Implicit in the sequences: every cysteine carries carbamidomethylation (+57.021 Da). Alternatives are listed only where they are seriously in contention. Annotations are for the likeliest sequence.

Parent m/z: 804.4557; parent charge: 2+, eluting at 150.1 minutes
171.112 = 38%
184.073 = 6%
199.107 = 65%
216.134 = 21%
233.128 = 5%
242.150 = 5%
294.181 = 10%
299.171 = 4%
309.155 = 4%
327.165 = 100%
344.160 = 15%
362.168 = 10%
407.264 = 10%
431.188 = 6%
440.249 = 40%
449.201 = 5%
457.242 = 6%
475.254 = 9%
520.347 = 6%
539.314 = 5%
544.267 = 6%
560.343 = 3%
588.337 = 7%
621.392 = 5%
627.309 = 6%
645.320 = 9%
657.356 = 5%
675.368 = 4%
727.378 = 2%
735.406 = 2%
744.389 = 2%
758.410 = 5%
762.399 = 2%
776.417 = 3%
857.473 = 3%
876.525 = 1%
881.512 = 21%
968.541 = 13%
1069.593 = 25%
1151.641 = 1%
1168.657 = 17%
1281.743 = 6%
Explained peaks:
- a2, 171.112
- b2, 199.107
- int(IQ), 242.150
- y2, 294.181
- a3, 299.171
- b3-H2O, 309.155
- b3, 327.165
- int(PYT-H2O), 344.160
- int(PYT), 362.168
- y3, 407.264
- b4, 440.249
- int(TSPY), 449.201
- int(PYTI), 475.254
- y4, 520.347
- b5, 539.314
- int(PYTIL), 588.337
- y5, 621.392
- int(PYTILF), 735.406
- y7, 881.512
- y8, 968.541
- y9, 1069.593
- y10-NH3, 1151.641
- y10, 1168.657
- y11, 1281.743
Possible peptides:
#1 [Formyl]-GIQIVTSPYTILFK | probable, 90%
PTMs: formylation on the N-terminus
Chemical formula: C77H122N16O21
Monoisotopic mass: 1606.8970 Da
Matched intensity: 82%
Backbone bonds with an ion: 10 of 13
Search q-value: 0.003
Order taken from the database: G1-I2, P8-Y9, F13-K14

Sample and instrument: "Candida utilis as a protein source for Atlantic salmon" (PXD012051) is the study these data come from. The sample was taken from Salmo salar. Conditions of this sample: material: blood plasma. The peptides result from digestion with trypsin. The spectra were recorded on Q Exactive.